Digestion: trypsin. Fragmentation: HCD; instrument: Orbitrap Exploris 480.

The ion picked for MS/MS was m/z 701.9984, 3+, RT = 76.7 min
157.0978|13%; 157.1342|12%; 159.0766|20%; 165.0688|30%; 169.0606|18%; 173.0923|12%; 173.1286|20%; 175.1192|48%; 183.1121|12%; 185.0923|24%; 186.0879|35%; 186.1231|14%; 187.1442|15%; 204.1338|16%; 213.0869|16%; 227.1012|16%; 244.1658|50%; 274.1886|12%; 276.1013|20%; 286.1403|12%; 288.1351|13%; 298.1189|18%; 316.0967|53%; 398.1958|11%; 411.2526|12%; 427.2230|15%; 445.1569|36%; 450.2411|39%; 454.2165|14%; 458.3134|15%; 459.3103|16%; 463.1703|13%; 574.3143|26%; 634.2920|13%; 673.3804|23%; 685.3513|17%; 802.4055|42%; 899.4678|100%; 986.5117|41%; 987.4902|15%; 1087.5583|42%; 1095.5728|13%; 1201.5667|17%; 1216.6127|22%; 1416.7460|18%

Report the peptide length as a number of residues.
It contains 17 residues.

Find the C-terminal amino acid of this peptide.
Arginine [R].

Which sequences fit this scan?
1. EWM[+15.9949]QPSLETSPEVYHVR - near certain

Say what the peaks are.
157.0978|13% internal PS-CO; 157.1342|12% unknown; 159.0766|20% unknown; 165.0688|30% unknown; 169.0606|18% unknown; 173.0923|12% unknown; 173.1286|20% unknown; 175.1192|48% y1+; 183.1121|12% unknown; 185.0923|24% internal PS; 186.0879|35% unknown; 186.1231|14% unknown; 187.1442|15% unknown; 204.1338|16% unknown; 213.0869|16% unknown; 227.1012|16% unknown; 244.1658|50% unknown; 274.1886|12% y2+; 276.1013|20% internal M[+15.9949]Q; 286.1403|12% internal TSP; 288.1351|13% a2+; 298.1189|18% b2-H2O+; 316.0967|53% unknown; 398.1958|11% unknown; 411.2526|12% y3+; 427.2230|15% internal PSLE; 445.1569|36% b3-H2O+; 450.2411|39% y7++; 454.2165|14% unknown; 458.3134|15% unknown; 459.3103|16% unknown; 463.1703|13% b3+; 574.3143|26% y4+; 634.2920|13% unknown; 673.3804|23% y5+; 685.3513|17% unknown; 802.4055|42% unknown; 899.4678|100% y7+; 986.5117|41% y8+; 987.4902|15% unknown; 1087.5583|42% y9+; 1095.5728|13% unknown; 1201.5667|17% unknown; 1216.6127|22% y10+; 1416.7460|18% unknown

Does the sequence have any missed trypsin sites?
No missed sites.